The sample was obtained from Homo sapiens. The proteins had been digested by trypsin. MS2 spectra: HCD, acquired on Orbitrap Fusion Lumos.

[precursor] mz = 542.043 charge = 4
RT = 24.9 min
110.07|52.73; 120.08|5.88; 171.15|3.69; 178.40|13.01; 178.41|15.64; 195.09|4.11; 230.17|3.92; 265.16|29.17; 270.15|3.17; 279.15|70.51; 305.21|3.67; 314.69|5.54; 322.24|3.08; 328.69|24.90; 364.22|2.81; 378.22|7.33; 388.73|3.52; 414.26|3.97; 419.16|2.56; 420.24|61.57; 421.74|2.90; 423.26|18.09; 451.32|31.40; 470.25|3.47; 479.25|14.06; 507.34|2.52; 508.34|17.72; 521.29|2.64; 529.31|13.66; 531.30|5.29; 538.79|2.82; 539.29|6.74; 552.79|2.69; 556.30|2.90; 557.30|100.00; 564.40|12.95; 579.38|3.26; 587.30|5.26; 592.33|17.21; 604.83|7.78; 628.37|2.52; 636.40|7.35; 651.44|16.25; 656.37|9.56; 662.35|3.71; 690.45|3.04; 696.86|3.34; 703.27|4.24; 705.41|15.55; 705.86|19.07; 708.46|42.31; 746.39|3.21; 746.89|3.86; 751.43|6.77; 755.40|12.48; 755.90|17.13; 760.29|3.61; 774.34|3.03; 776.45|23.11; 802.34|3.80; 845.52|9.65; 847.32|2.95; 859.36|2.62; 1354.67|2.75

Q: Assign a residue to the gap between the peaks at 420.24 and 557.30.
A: Difference 137.06, in line with histidine (H) (residue mass 137.06).

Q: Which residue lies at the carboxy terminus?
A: K = lysine.

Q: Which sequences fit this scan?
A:
  [TMTpro]-DHVVSDFSEHGSLK[TMTpro], 0.99

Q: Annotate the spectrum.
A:
| m/z | ion |
|---|---|
| 451.32 | y1 |
| 564.40 | y2 |
| 651.44 | y3 |
| 708.46 | y4 |
| 845.52 | y5 |
| 423.26 | y5 2+ |
| 531.30 | y7 2+ |
| 604.83 | y8 2+ |
| 662.35 | y9 2+ |
| 705.86 | y10 2+ |
| 755.40 | y11 2+ |
| 420.24 | b1 |
| 557.30 | b2 |
| 279.15 | b2 2+ |
| 656.37 | b3 |
| 328.69 | b3 2+ |
| 378.22 | b4 2+ |
| 421.74 | b5 2+ |
| 479.25 | b6 2+ |
| 552.79 | b7 2+ |
| 690.45 | y4-H2O |
| 414.26 | y5-H2O 2+ |
| 696.86 | y10-H2O 2+ |
| 746.39 | y11-H2O 2+ |
| 539.29 | b2-H2O |
| 270.15 | b2-H2O 2+ |
| 470.25 | b6-H2O 2+ |
| 587.30 | b8-H2O 2+ |
| 529.31 | a2 |
| 628.37 | a3 |
| 195.09 | int. HG |
| 110.07 | Imm-H |
| 120.08 | Imm-F |
| 305.21 | tag ion |
| 746.89 | y11-H2O 2+ isotope |
| 755.90 | y11 2+ isotope |

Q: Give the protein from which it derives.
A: Delta-1-pyrroline-5-carboxylate synthase (ALDH18A1, P54886), residues 768 to 781.